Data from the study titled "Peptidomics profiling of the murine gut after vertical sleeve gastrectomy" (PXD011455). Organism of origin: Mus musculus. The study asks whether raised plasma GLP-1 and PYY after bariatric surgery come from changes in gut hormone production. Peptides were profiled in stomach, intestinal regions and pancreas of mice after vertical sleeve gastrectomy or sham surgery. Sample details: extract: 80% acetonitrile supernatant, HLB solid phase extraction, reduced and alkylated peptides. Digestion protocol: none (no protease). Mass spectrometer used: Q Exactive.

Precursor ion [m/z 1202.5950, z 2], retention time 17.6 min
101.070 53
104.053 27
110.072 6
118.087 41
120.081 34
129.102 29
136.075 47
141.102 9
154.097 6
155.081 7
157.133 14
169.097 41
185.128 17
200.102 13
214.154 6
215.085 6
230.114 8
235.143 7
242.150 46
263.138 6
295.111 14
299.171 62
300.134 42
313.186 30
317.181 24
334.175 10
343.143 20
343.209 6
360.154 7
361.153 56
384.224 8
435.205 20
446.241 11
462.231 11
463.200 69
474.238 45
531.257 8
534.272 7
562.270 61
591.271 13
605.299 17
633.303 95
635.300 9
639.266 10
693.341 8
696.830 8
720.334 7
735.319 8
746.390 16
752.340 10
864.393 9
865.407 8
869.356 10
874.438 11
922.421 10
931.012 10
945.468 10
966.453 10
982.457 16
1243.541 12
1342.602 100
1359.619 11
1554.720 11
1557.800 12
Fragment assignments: 101.07 imm Q, 104.05 imm M, 118.09 y1, 120.08 imm F, 136.08 imm Y, 215.09 b2-18, 299.17 y3-18, 313.19 int. AIQ, 317.18 y3, 334.18 int. YVA, 343.14 b3-18, 361.15 b3, 384.22 int. AIQA, 446.24 a4, 462.23 int. TFNV, 463.20 int. PAMY, 474.24 b4, 562.27 int. PAMYV, 633.30 int. PAMYVA, 735.32 b6-17, 752.34 b6, 982.46 b8, 1243.54 b10, 1342.60 b11
Match: MTQIMFETFNVPAMYVAIQAV
Conf.: 0.90
Modified residues: none
Calculated mass: 2403.1677 Da
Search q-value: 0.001
Residues the ladder does not order: M1-Q3, M5-F6, E7-T8, F9-N10, P12-I18, Q19-A20